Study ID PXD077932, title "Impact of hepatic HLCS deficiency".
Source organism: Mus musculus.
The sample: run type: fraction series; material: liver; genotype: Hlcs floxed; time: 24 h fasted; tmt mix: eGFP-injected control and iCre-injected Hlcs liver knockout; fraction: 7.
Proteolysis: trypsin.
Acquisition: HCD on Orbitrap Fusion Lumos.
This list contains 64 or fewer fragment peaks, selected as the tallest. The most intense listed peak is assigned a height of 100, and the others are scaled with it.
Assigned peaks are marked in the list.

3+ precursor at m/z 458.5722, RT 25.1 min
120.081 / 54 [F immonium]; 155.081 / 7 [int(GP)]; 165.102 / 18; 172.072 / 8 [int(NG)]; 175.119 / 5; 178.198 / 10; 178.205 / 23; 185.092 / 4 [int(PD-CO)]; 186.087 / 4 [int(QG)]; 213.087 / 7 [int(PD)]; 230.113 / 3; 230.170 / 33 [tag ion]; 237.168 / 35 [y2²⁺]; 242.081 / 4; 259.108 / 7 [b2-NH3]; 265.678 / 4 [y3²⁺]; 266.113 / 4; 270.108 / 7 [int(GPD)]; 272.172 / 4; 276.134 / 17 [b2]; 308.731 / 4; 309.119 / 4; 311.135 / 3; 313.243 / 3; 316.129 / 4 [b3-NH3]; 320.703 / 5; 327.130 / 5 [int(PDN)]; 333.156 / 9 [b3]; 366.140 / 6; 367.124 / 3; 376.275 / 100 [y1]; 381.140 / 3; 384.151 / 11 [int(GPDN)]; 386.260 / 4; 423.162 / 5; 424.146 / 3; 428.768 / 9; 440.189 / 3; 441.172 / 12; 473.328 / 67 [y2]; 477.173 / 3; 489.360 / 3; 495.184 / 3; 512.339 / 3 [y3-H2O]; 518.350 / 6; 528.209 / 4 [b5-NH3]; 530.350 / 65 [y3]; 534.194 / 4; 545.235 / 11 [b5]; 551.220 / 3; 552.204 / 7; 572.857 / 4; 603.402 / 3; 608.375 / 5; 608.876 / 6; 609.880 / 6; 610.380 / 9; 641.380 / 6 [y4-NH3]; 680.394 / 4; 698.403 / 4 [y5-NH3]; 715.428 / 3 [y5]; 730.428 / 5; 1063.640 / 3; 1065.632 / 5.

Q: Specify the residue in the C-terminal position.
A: Lysine [K].

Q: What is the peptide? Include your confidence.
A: FQGPDNGQGPK[TMT6plex] (confidence 0.99)

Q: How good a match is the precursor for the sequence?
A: Theory gives m/z 458.5719; the error is then +0.7 ppm.

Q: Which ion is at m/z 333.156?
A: At m/z 333.156: b3, corresponding to the first 3 residues (FQG), charge 1+.

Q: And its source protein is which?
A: Thioredoxin-like protein 1 (Txnl1, Q8CDN6), residues 182 to 192.

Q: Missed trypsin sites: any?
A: No.